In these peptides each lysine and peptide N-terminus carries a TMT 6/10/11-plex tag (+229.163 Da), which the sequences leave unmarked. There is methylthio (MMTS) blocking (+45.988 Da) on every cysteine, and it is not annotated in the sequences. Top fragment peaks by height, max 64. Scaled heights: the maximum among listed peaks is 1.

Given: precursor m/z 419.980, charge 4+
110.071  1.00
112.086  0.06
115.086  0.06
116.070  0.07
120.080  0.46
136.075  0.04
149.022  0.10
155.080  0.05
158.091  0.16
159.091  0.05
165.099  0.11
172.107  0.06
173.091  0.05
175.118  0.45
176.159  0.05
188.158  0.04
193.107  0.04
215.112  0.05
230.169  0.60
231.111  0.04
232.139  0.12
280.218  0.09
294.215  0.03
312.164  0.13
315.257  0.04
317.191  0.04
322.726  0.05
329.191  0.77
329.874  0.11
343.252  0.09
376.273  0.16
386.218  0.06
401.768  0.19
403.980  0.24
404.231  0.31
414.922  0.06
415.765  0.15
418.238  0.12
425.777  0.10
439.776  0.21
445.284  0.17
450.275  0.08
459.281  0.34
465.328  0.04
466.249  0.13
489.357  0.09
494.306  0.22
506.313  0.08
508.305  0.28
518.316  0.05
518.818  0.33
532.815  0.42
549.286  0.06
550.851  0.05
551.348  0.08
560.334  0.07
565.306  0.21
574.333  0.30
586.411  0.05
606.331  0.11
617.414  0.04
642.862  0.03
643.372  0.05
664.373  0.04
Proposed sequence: KGWSFM(ox)HPGR - almost certain
Elemental formula: C71[13C]8H119N19[15N]2O17S; Matched intensity: 60%; Neutral mass: 1675.891 Da
Ions assigned: 110.07 (imm(H)), 112.09 (imm(R-NH3)), 120.08 (imm(F)), 155.08 (internal-PG), 158.09 (y1-NH3), 159.09 (imm(W)), 165.10 (y3^2), 175.12 (y1), 215.11 (y2-NH3), 230.17 (whole tag), 232.14 (y2), 294.22 (b1^2), 312.16 (y3-NH3), 322.73 (b2^2), 329.19 (y3), 403.98 (precursor-CH4SO^4), 404.23 (precursor-CH4SO^4+i), 415.77 (b3^2), 450.28 (b4-H2O^2), 459.28 (b4^2), 466.25 (y4), 532.82 (b5^2), 549.29 (y5-CH4SO), 606.33 (b6^2)

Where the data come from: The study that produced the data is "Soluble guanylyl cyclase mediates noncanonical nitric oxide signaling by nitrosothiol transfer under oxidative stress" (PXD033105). Organisms in this study: Mus musculus and Rattus norvegicus. Digest: trypsin. What were the spectra measured on? Q Exactive HF.